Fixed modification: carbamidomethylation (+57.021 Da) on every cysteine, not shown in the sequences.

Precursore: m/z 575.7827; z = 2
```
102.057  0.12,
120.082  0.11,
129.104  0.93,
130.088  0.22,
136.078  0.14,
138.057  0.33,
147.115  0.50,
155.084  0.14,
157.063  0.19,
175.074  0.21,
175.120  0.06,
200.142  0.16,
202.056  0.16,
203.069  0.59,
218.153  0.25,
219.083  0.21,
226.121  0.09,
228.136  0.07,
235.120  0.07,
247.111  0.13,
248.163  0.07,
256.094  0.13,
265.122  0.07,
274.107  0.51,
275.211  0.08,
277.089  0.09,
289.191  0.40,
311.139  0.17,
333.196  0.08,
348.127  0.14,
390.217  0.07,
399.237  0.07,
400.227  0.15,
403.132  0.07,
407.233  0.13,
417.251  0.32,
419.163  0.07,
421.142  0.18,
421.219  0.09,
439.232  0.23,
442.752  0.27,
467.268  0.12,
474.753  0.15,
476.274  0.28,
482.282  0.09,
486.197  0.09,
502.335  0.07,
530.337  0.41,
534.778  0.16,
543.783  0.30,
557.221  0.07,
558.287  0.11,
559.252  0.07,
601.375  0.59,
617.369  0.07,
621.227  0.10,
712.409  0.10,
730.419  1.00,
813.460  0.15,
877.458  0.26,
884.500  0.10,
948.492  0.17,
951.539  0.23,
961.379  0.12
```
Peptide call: SDAM(+15.99)EAIQAAK (99%)
Molecular formula: C46H79N13O19S; Theoretical neutral mass: 1149.5336 Da; Error: +15.0 ppm; Share of listed intensity explained: 71%; Bonds covered: 9 of 10; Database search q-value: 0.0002; Protein: PTS lactose/cellobiose transporter subunit IIA (RAK27_08295, A0AAW9K2G7); Location: 22-32; Protein's organism: Carnobacterium maltaromaticum; Precursor neutral mass: 1149.551 Da; Residues the ladder does not order: S1-D2
Ion assignments: 102.06 -> immonium E, 129.10 -> y1-H2O, 130.09 -> y1-NH3, 147.12 -> y1, 175.07 -> a2, 200.14 -> y2-H2O, 203.07 -> b2, 218.15 -> y2, 219.08 -> int(AM(+15.99)), 256.09 -> b3-H2O, 274.11 -> b3, 277.09 -> int(M(+15.99)E), 289.19 -> y3, 348.13 -> int(AM(+15.99)E), 400.23 -> y4-NH3, 403.13 -> b4-H2O, 407.23 -> y8-CH4SO++, 417.25 -> y4, 419.16 -> int(AM(+15.99)EA), 421.14 -> b4, 439.23 -> y8++, 442.75 -> y9-CH4SO++, 474.75 -> y9++, 530.34 -> y5, 543.78 -> p-CH4SO++, 601.38 -> y6, 621.23 -> b6, 712.41 -> y7-H2O, 730.42 -> y7, 813.46 -> y8-CH4SO, 877.46 -> y8, 884.50 -> y9-CH4SO, 948.49 -> y9

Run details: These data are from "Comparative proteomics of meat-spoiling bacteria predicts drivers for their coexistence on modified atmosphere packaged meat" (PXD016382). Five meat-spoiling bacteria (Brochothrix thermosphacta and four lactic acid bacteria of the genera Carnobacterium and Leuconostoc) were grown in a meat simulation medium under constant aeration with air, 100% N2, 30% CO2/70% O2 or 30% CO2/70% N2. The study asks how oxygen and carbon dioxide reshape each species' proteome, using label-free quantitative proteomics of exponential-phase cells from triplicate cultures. Experimental condition: material: bacterial cells; medium: meat simulation medium; time: exponential growth phase. Proteins were proteolysed with trypsin. Acquisition: HCD on Q Exactive HF-X.